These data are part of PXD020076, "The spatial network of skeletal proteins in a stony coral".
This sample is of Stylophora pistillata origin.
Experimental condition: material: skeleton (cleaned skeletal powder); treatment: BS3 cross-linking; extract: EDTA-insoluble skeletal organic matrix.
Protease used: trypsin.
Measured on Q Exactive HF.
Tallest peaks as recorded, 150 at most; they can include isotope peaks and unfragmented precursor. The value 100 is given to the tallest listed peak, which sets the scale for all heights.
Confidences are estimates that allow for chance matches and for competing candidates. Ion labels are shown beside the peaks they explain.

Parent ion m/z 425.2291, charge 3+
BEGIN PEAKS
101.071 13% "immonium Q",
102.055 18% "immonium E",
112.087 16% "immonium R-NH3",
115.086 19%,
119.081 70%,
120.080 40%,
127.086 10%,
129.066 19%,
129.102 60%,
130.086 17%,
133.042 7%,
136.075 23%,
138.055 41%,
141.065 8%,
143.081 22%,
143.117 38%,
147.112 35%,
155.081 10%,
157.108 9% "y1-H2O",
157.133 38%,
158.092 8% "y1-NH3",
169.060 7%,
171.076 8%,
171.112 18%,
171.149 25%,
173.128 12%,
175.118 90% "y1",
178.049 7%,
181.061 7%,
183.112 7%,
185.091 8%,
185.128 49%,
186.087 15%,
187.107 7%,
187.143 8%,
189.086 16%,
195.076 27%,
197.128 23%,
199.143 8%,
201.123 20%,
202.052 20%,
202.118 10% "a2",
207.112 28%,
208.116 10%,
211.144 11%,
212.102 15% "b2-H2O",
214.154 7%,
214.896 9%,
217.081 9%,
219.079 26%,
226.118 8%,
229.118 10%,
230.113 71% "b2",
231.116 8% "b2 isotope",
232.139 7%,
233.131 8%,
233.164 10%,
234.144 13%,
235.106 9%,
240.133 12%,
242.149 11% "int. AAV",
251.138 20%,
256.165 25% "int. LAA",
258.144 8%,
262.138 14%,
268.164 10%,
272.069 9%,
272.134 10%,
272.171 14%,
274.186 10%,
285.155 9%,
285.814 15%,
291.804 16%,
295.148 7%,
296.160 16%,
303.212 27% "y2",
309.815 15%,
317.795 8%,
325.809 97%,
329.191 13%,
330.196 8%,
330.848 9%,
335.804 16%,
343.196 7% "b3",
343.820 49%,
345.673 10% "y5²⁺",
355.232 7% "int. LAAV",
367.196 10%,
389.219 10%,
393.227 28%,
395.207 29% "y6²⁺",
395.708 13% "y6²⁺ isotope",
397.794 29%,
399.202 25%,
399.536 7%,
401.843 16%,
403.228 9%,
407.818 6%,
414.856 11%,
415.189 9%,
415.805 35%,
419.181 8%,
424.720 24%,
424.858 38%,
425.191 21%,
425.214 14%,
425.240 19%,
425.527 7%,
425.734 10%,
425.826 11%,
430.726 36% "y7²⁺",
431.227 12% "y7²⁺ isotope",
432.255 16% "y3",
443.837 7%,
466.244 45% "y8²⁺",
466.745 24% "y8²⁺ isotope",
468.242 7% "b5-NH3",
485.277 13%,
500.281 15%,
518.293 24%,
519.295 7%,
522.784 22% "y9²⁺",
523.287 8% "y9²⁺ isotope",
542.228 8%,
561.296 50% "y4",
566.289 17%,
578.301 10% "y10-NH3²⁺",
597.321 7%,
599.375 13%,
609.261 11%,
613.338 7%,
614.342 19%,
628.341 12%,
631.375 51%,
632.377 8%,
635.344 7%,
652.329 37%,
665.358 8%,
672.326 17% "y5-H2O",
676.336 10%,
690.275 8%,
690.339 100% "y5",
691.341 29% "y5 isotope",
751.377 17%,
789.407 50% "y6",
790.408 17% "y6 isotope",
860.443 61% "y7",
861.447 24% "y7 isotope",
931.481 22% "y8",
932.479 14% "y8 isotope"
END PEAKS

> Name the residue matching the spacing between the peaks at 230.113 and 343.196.
That is a gap of 113.083, so it matches leucine or isoleucine (L/I) (residue mass 113.084).

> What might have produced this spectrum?
TQLAAVEEEKR
Match probability: 99%

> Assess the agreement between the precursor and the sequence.
-1.5 ppm, based on a calculated m/z of 425.2297.